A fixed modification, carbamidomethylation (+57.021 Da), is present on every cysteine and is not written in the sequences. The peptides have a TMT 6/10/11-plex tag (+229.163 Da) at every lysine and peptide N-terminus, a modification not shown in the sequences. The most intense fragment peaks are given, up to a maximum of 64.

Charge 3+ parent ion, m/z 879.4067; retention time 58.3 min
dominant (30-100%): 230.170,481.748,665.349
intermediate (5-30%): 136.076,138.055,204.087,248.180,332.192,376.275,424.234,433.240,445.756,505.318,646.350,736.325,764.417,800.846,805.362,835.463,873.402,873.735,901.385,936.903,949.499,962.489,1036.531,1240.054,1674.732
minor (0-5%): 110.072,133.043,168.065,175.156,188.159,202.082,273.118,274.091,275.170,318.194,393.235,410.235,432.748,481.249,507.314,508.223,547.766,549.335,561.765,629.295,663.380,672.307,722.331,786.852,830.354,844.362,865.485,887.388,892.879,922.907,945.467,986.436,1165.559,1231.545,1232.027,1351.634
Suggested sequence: YRNPSN(+0.98)CYGEESNAVCEK
How sure: 99%
Modified residues: deamidation on N6; Elemental formula: C104[13C]8H172N28[15N]2O39S2; Calculated mass: 2635.2048 Da; Mass error: -2.5 ppm; Bond coverage: 15 of 17; From protein: Alpha-2-macroglobulin (A2M, Q7SIH1); Location: 272-289; Organism: Bos taurus; Observed mass: 2635.198 Da
Peaks accounted for: 481.748 is b6(2+); 665.349 is y3; 230.170 is whole tag; 376.275 is y1; 764.417 is y4; 962.489 is b6; 901.385 is b13(2+); 505.318 is y2; 736.325 is b10(2+); 873.735 is precursor-17(3+); 646.350 is b3-17; 936.903 is b14(2+); 800.846 is b11(2+); 136.076 is immonium Y; 332.192 is b3(2+); 1674.732 is y12; 1036.531 is y7; 424.234 is b5(2+); 949.499 is y6; 873.402 is precursor-18(3+); 561.765 is b7(2+); 275.170 is b2(2+); 844.362 is b12(2+); 663.380 is b3; 202.082 is internal SN; 133.043 is immonium C(cam); 549.335 is b2; 986.436 is b15(2+); 1165.559 is y8; 892.879 is b13-17(2+); 393.235 is b1; 273.118 is internal SNA; 945.467 is b6-17; 1351.634 is y10

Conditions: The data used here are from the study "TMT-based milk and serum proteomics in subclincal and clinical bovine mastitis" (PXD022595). Sample organism: Bos taurus. Naturally occurring bovine mastitis was studied by quantifying milk and serum proteome changes in healthy cows, cows with subclinical mastitis and cows with clinical mastitis. Samples from individual cows were TMT sixplex labelled together with a pooled internal standard and analysed by shotgun LC-MS/MS; these runs are the serum sets. Sample details: material: serum. Protease used: trypsin. Source instrument: Q Exactive.